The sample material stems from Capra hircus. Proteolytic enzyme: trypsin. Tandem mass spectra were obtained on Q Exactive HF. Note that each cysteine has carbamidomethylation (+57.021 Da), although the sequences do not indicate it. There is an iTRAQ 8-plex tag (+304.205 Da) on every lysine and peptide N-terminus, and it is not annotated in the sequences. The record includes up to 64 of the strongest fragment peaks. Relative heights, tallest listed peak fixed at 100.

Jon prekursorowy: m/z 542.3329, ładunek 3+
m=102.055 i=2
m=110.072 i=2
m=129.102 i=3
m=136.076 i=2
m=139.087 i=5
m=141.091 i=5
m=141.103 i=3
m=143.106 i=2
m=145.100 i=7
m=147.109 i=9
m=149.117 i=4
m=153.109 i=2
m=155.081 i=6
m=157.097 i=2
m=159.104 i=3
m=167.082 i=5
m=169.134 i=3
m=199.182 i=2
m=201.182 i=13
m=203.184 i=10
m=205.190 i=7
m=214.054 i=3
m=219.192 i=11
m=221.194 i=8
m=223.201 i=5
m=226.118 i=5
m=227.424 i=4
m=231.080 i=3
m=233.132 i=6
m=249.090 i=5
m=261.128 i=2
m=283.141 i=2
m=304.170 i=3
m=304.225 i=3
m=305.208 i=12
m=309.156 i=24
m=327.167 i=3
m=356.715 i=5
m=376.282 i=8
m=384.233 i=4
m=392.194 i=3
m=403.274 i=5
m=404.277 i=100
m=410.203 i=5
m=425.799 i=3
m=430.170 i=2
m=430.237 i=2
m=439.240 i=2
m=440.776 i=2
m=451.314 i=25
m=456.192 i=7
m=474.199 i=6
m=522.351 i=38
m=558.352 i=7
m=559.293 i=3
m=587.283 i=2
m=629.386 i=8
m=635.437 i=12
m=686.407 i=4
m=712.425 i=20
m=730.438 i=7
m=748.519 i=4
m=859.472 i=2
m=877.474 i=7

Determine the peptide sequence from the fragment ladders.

Precursor m/z 542.3329 at 3+ works out to 1623.977 Da neutral mass.

The y series goes from the C-terminus, and its starting value is water plus a proton (19.018):
y1 451.314: +432.296 = K(+304.21)
y2 522.351: +71.037 = A
y3 635.437: +113.086 = L/I
y4 748.519: +113.082 = L/I
What remains between the final y ion and the whole peptide (MH+)? 876.47 = an unassigned stretch

The b ions, taken from the N-terminus, build up from a proton (1.007):
b1 404.277: +403.270 = V with the terminal +304.21
b3 558.352: +154.075 = maybe G + P; order not shown
b4 629.386: +71.034 = A
b5 730.438: +101.052 = T
b6 877.474: +147.036 = M(+15.99)

Together the steps give V<154.075>ATM[+15.9949]LLAK, with each open stretch written as its mass. L = Leu or Ile.

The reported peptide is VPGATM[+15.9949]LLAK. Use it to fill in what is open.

PG weighs 154.074, for the gap of 154.075.
Total: 1623.984 Da calculated, 1623.977 Da from the precursor.

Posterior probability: 99%
What each peak is: 451.314 [y(1)]; 522.351 [y(2)]; 635.437 [y(3)]; 748.519 [y(4)]; 404.277 [b(1)]; 558.352 [b(3)]; 629.386 [b(4)]; 730.438 [b(5)]; 877.474 [b(6)]; 712.425 [b(5)-H2O]; 859.472 [b(6)-H2O]; 376.282 [a(1)]; 155.081 [internal-PG]; 226.118 [internal-PGA]; 231.080 [internal-TM[+15.9949]-H2O]; 233.132 [internal-M[+15.9949]L-CO]; 249.090 [internal-TM[+15.9949]]; 261.128 [internal-M[+15.9949]L]; 327.167 [internal-PGAT]; 474.199 [internal-PGATM[+15.9949]]; 587.283 [internal-PGATM[+15.9949]L]; 305.208 [whole tag]